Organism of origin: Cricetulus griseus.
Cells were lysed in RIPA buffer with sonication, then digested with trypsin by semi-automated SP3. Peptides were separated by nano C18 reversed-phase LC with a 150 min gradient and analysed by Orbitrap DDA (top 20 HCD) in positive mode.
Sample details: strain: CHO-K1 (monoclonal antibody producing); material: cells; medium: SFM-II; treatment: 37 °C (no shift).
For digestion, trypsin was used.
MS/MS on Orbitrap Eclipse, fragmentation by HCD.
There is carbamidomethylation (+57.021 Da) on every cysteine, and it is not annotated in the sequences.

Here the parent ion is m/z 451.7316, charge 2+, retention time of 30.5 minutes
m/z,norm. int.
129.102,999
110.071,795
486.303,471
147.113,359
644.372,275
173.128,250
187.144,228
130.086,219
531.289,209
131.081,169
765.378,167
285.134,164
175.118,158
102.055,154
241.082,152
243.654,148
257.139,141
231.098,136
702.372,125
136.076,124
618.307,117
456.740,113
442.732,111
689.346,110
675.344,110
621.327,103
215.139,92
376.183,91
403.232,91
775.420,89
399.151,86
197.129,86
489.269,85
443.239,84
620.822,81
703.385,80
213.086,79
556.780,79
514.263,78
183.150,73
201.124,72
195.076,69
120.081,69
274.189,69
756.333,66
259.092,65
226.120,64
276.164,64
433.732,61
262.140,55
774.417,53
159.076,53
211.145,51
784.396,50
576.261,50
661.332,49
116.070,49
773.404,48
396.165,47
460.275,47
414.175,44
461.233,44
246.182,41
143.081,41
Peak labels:
175.118	y1
276.164	y2
486.303	y4
243.654	y4^2
644.372	y6
773.404	y7
259.092	b2
241.082	b2-H2O
399.151	b4-H2O
102.055	a1
231.098	a2
442.732	prec-H2O^2
Plausible peptides:
  EEGTPLTR (0.60)
  EEIQEVR (0.35)
Another sequence also explains some of the peaks.
Precursor neutral mass: 901.449 Da